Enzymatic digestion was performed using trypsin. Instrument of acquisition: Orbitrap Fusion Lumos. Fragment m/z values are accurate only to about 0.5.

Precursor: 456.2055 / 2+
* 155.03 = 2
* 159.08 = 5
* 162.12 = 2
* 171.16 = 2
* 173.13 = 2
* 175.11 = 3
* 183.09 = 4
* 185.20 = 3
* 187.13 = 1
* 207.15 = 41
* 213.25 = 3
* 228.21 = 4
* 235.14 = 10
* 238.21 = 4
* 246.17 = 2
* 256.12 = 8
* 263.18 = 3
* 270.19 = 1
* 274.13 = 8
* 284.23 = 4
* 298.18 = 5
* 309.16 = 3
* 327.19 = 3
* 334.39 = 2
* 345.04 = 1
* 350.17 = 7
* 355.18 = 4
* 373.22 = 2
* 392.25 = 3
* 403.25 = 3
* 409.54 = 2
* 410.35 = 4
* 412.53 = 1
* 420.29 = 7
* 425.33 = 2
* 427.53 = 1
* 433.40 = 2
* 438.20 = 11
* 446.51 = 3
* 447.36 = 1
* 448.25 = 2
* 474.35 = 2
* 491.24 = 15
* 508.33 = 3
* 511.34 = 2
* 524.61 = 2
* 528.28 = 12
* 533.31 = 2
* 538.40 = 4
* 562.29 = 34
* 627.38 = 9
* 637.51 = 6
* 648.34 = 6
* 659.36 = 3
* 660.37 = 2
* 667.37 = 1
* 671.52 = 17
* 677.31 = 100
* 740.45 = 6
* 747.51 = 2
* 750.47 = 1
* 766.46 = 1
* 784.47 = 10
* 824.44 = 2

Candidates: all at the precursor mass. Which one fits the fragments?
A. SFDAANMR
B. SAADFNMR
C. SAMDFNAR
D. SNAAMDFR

A (SFDAANMR).

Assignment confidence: 0.99
Assignments: y1 at 175.11; y3 at 420.29; y4 at 491.24; y4++ at 246.17; y5 at 562.29; y6 at 677.31; y7 at 824.44; b2 at 235.14; b3 at 350.17; y6-H2O at 659.36; a2 at 207.15